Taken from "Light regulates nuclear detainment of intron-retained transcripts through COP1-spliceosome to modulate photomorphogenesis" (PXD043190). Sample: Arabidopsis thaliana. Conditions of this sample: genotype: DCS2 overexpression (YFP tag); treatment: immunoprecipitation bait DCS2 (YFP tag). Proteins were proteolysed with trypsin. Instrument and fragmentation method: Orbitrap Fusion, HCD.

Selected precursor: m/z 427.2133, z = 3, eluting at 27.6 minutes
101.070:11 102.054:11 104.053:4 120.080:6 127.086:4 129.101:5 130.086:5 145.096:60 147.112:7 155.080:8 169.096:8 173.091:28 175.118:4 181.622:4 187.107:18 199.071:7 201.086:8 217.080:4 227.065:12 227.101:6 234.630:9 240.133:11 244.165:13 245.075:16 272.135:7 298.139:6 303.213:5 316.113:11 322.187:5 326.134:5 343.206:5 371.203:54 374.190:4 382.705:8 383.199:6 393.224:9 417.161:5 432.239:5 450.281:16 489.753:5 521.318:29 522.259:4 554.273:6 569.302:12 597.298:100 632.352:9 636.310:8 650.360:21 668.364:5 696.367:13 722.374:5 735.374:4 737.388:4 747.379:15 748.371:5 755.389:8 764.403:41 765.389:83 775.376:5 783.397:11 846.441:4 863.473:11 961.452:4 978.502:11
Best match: TAEDVNEAFRK (prob. 0.99)
Mods: none
Molecular formula: C54H86N16O20
Monoisotopic mass: 1278.6204 Da
Mass error: -1.8 ppm
Bond coverage: 9 of 10
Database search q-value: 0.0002
Measured neutral mass: 1278.618 Da
Specificity: one end was not made by the enzyme
Order not fixed by the main ion series: T1-A2
Peak labels:
101.070 11 ?
102.054 11 Imm-E
104.053 4 ?
120.080 6 Imm-F
127.086 4 ?
129.101 5 y1-H2O
130.086 5 y1-NH3
145.096 60 a2
147.112 7 y1
155.080 8 b2-H2O
169.096 8 ?
173.091 28 b2
175.118 4 ?
181.622 4 ?
187.107 18 ?
199.071 7 ?
201.086 8 ?
217.080 4 ?
227.065 12 ?
227.101 6 ?
234.630 9 ?
240.133 11 ?
244.165 13 ?
245.075 16 ?
272.135 7 ?
298.139 6 ?
303.213 5 y2
316.113 11 internal AED
322.187 5 ?
326.134 5 ?
343.206 5 ?
371.203 54 ?
374.190 4 y6-NH3++
382.705 8 y6++
383.199 6 ?
393.224 9 ?
417.161 5 b4
432.239 5 y7++
450.281 16 y3
489.753 5 y8++
521.318 29 y4
522.259 4 ?
554.273 6 y9++
569.302 12 ?
597.298 100 ?
632.352 9 y5-H2O
636.310 8 ?
650.360 21 y5
668.364 5 ?
696.367 13 ?
722.374 5 ?
735.374 4 ?
737.388 4 ?
747.379 15 y6-NH3
748.371 5 ?
755.389 8 ?
764.403 41 y6
765.389 83 ?
775.376 5 ?
783.397 11 ?
846.441 4 y7-NH3
863.473 11 y7
961.452 4 ?
978.502 11 y8